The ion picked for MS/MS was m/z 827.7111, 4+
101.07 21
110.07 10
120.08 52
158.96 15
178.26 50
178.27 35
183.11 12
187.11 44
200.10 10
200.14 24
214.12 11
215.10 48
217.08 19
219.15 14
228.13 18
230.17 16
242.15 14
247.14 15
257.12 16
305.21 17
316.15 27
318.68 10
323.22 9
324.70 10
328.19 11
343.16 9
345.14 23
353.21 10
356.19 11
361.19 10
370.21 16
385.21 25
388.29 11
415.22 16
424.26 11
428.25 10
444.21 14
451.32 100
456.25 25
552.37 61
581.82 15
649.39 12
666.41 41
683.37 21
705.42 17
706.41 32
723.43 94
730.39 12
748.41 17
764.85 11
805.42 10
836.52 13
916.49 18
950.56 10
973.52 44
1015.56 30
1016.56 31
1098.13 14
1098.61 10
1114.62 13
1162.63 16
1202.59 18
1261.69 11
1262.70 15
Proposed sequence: DVLGAQVSEVVPLPEHGVSVVFVNLGNTK[TMTpro] - high, 90%
Modified residues: a TMTpro tag on K29
Calculated monoisotopic mass: 3306.8148 Da
Bond coverage: 11 of 28
From protein: Methylmalonyl-CoA epimerase, mitochondrial (Mcee, Q9D1I5)
Residues whose order the peaks leave open: D1-V2, Q6-V7, S8-V23
Matched peaks:
ion	m/z
y1	451.32
y4	723.43
y2	552.37
immonium F	120.08
b2	215.10
a2	187.11
y3	666.41
y4-NH3	706.41
internal VSE	316.15
b4	385.21
b5	456.25
internal QV-CO	200.14
immonium Q	101.07
b7	683.37
internal SE	217.08
internal QV	228.13
y4-H2O	705.42
intact tag	305.21
internal VSEV	415.22
internal LGAQ	370.21
internal GAQ	257.12
internal VF	247.14
internal QVSE	444.21
internal VF-CO	219.15
internal LGA	242.15
y5	836.52
y3-NH3	649.39
b3	328.19
internal VN	214.12
internal GAQV	356.19
a5	428.25
internal FVN	361.19
y3-H2O^2	324.70
immonium H	110.07
y6	950.56
internal AQ	200.10
y4-H2O^2	353.21

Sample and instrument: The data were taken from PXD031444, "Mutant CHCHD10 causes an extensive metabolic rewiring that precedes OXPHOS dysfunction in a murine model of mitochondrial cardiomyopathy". The sample material stems from Mus musculus. The proteins had been digested by trypsin. MS/MS on Orbitrap Fusion Lumos, fragmentation by HCD.